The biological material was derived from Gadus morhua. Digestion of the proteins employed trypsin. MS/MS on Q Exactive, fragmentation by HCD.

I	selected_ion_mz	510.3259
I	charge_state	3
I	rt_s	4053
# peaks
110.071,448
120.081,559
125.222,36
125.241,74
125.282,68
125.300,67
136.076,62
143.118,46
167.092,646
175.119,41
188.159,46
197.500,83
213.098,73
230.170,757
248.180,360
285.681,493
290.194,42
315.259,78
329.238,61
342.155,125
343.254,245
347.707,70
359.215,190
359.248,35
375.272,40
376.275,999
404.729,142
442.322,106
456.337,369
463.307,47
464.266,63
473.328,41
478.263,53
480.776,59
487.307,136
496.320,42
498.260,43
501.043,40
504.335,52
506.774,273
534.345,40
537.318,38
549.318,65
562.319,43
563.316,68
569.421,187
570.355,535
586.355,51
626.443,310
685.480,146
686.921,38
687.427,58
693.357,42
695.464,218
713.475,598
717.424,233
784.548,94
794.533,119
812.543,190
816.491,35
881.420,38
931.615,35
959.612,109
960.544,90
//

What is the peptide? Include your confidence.
[TMT6plex]-LLIGSVFH[Carbamidomethyl]K[TMT6plex] - good, 90%

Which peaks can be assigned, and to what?
imm H at 110.071 | imm F at 120.081 | whole tag at 230.170 | y2++ at 285.681 | a1 at 315.259 | int FH[Carbamidomethyl] at 342.155 | b1 at 343.254 | y3++ at 359.215 | y1-NH3 at 359.248 | y1 at 376.275 | b2 at 456.337 | y6++ at 480.776 | y7++ at 537.318 | b3 at 569.421 | y2 at 570.355 | b4 at 626.443 | a5 at 685.480 | b5-H2O at 695.464 | b5 at 713.475 | y3 at 717.424 | a6 at 784.548 | b6-H2O at 794.533 | b6 at 812.543 | y4 at 816.491 | a7 at 931.615 | b7 at 959.612 | y6 at 960.544